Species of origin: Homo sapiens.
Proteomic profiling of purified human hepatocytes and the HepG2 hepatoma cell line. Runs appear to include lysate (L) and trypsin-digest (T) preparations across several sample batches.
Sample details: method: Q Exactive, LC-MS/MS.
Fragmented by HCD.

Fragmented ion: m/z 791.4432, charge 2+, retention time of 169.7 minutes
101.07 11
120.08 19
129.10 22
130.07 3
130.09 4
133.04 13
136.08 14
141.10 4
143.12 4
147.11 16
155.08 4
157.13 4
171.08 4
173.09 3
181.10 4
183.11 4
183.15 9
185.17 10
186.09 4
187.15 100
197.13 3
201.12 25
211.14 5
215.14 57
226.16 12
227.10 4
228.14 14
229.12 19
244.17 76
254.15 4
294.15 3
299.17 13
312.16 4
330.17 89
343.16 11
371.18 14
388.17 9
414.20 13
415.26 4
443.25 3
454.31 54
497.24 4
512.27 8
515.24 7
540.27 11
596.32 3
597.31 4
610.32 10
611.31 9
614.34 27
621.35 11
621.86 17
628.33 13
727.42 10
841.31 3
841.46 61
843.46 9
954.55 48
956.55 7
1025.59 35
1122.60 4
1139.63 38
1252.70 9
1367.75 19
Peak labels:
- 147.11: y(1)+
- 244.17: y(2)+
- 454.31: y(4)+
- 614.34: y(5)+
- 727.42: y(6)+
- 841.46: y(7)+
- 954.55: y(8)+
- 1025.59: y(9)+
- 1139.63: y(10)+
- 1252.70: y(11)+
- 1367.75: y(12)+
- 215.14: b(2)+
- 330.17: b(3)+
- 443.25: b(4)+
- 628.33: b(6)+
- 129.10: y(1)-H2O+
- 130.09: y(1)-NH3+
- 226.16: y(2)-H2O+
- 597.31: y(5)-NH3+
- 1122.60: y(10)-NH3+
- 197.13: b(2)-H2O+
- 312.16: b(3)-H2O+
- 540.27: b(5)-NH3+
- 610.32: b(6)-H2O+
- 611.31: b(6)-NH3+
- 187.15: a(2)+
- 415.26: a(4)+
- 183.15: internal-PL-CO
- 186.09: internal-NA
- 201.12: internal-LN(deam)-CO
- 211.14: internal-PL
- 228.14: internal-LN
- 229.12: internal-LN(deam)
- 299.17: internal-LNA
- 343.16: internal-N(deam)LN
- 371.18: internal-LC(cam)P
- 388.17: internal-NLC(cam)
- 414.20: internal-N(deam)LNA
- 133.04: Imm-C(cam)
Best hit: TLN(deam)LNAINLC(cam)PLPK, 0.99
Modifications: deamidation on N3 and carbamidomethylation on C10 | Molecular formula: C70H120N18O21S | Explained intensity: 84% | Backbone bonds with an ion: 11 of 13 | Organism: Homo sapiens | Precursor neutral mass: 1580.872 Da | Stretches of unproven order: T1-L2, P11-L12